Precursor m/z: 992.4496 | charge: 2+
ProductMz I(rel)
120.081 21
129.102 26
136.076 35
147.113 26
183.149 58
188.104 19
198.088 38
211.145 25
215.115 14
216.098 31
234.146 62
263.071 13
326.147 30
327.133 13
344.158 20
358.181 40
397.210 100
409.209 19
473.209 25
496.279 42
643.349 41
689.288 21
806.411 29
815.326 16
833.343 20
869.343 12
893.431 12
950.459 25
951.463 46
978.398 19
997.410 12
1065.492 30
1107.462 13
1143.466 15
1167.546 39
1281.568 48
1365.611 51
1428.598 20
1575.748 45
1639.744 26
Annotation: 129.102 y1-18; 136.076 imm Y; 147.113 y1; 234.146 y2; 397.210 y3; 1167.546 y9; 1365.611 y11
Candidate sequences:
#1 QTTGSGSSQ[Ammonia-loss]ELDREQYSK - 25%
#2 Q[Ammonia-loss]TTGSGSSQELDREQYSK - 5%
Same sequence; the site is what is uncertain.

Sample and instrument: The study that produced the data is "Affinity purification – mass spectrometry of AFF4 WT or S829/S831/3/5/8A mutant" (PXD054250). The sample is from Homo sapiens. The sample: strain: HEK293T; material: cells; treatment: insulin; dose: 100 nM; time: 30 min; extract: anti-FLAG immunoprecipitation. Proteins were cut into peptides with trypsin. Measured on Orbitrap Fusion Lumos. The software merged each recognised isotope cluster into one peak at charge 1.